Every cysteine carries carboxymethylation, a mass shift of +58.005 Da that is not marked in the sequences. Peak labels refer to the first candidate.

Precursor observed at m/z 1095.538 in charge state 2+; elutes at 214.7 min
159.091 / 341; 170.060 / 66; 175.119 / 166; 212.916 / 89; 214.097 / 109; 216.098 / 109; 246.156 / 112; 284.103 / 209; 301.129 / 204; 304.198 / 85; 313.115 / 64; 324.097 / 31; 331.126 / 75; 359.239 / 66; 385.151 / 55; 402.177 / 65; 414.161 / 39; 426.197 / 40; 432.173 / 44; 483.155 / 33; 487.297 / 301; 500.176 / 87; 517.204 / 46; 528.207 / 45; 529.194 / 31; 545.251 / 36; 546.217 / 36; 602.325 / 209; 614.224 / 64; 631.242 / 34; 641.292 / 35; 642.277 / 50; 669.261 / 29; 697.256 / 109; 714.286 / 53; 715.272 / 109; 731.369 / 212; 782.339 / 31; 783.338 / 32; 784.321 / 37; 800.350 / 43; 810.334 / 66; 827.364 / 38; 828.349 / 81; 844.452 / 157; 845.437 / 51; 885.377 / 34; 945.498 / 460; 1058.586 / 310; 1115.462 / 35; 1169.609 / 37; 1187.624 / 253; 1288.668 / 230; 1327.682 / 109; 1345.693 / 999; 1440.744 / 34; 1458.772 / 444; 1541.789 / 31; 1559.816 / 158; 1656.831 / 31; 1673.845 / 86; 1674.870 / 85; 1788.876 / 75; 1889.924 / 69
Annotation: y1 175.119 | y2 246.156 | y3 359.239 | y4 487.297 | y5 602.325 | y6 731.369 | y7 844.452 | y8 945.498 | y9 1058.586 | y10 1187.624 | y11 1288.668 | y12 1345.693 | y13 1458.772 | y14 1559.816 | y15 1673.845 | y16 1788.876 | y17 1889.924 | b2 301.129 | b3 402.177 | b4 517.204 | b5 631.242 | y10-18 1169.609 | y12-18 1327.682 | y13-18 1440.744 | y15-17 1656.831 | b2-17 284.103 | b3-17 385.151 | b4-17 500.176 | b5-17 614.224 | b6-18 714.286 | b6-17 715.272 | b7-18 827.364 | b7-17 828.349 | b8-17 885.377 | b10-17 1115.462 | internal-NT 216.098 | internal-NTD-18 313.115 | internal-NTD 331.126 | internal-TDNT 432.173 | immonium W 159.091
Best match: WNTDNTLGTEITLEDQLAR
Est. probability: 0.99
Mods: none; Theoretical neutral mass: 2189.0600 Da; Explained intensity: 83%; Cleavages seen: 17 of 18; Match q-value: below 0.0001; Protein: Non-selective voltage-gated ion channel VDAC1 (VDAC1, A0A8I3W4L6); Organism: Callithrix jacchus; Neutral mass: 2189.061 Da

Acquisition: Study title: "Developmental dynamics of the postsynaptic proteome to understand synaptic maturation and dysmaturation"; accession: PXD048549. Species listed for the study: Callithrix jacchus and Mus musculus. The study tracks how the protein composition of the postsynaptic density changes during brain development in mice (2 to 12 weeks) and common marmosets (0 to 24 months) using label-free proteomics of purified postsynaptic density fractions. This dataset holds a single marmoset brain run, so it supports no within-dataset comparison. Postsynaptic density purified by differential and sucrose gradient centrifugation; reduction, carboxymethylation, desalting, trypsin digestion; nano-LC C18 250 min gradient on Q Exactive HF-X, positive mode, top-10 data-dependent acquisition, label-free quantification. Conditions of this sample: health: normal; time: adult; extract: postsynaptic density fraction. Peptides were generated by digestion with trypsin. Instrument = Q Exactive HF-X; fragmentation = HCD.